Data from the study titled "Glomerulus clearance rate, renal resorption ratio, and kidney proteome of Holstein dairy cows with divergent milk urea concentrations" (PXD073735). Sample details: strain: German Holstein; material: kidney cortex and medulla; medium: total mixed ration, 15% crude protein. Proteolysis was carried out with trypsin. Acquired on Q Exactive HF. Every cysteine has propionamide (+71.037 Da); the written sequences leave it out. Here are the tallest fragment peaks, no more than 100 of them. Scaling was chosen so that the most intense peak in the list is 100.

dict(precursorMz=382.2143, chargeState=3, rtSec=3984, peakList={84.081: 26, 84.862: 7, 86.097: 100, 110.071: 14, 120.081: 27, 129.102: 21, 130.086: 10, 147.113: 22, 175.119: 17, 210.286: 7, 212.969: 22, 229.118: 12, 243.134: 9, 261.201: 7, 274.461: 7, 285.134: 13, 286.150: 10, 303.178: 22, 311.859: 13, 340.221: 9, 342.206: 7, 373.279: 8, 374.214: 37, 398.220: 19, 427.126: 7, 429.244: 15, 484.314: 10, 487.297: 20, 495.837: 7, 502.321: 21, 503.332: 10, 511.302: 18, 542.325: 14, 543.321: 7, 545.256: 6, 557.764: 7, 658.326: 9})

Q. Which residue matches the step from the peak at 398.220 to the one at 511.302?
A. Observed 113.082, residue mass 113.084, matched to leucine or isoleucine (L/I).

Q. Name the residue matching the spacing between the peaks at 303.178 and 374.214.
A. The two peaks differ by 71.036; this matches alanine (A), residue mass 71.037.

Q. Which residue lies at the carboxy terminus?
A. Arginine (R)

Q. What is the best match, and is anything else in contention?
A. FHILM(+15.99)LAQR (very high, 99%)

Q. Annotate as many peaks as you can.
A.
L/I immonium: 86.10
H immonium: 110.07
F immonium: 120.08
y1: 175.12
b2: 285.13
y2-17: 286.15
y2: 303.18
y3: 374.21
b3: 398.22
y4: 487.30
b4: 511.30